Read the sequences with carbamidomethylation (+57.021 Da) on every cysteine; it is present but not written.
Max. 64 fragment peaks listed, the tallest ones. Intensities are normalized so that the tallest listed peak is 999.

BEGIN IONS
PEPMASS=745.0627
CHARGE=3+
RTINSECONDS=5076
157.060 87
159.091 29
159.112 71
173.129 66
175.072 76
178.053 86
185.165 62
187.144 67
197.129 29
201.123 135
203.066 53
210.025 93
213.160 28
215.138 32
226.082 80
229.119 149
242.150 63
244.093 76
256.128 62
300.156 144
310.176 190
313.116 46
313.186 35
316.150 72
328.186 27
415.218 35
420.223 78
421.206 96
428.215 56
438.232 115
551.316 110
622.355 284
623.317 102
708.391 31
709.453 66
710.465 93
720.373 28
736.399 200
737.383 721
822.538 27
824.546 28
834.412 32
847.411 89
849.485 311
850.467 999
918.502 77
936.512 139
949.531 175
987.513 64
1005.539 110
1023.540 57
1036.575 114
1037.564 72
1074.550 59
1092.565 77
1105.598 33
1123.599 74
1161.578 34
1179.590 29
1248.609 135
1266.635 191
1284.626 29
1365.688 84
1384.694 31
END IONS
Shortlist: {"SDIVAHLLSSSSSVIDALQYK": "very strong, 99%"}
Mods: none
Chemical formula: C98H161N25O34
Theoretical neutral mass: 2232.1638 Da
Precursor error: +1.1 ppm
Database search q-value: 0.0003
Species: Homo sapiens
Precursor neutral mass: 2232.166 Da
Interpreted peaks: 850.467 [y7] | 737.383 [y6] | 849.485 [b8] | 622.355 [y5] | 736.399 [b7] | 1266.635 [b13-H2O] | 310.176 [y2] | 949.531 [y8] | 229.119 [internal-DI] | 300.156 [internal-IDA] | 936.512 [b9] | 201.123 [internal-LS] | 438.232 [y3] | 1036.575 [y9] | 551.316 [y4] | 1005.539 [b10-H2O] | 623.317 [b6] | 421.206 [y3-NH3] | 1365.688 [b14-H2O] | 420.223 [y3-H2O] | 918.502 [b9-H2O] | 1092.565 [b11-H2O] | 175.072 [a2] | 1123.599 [y10] | 316.150 [b3] | 173.129 [internal-LS-CO] | 242.150 [internal-LQ] | 185.165 [internal-IV-CO] | 1023.540 [b10] | 428.215 [internal-DALQ] | 203.066 [b2] | 313.186 [internal-ALQ] | 415.218 [b4] | 1105.598 [y10-H2O] | 1384.694 [y13] | 1179.590 [b12-H2O] | 213.160 [internal-IV] | 328.186 [internal-DIV]

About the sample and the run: The sample under study is from Homo sapiens. Sample conditions: material: depleted plasma; treatment: adalimumab; clinical group: axial spondyloarthritis, non-responder. Protease for the digest: trypsin. Instrument for these spectra: Q Exactive HF.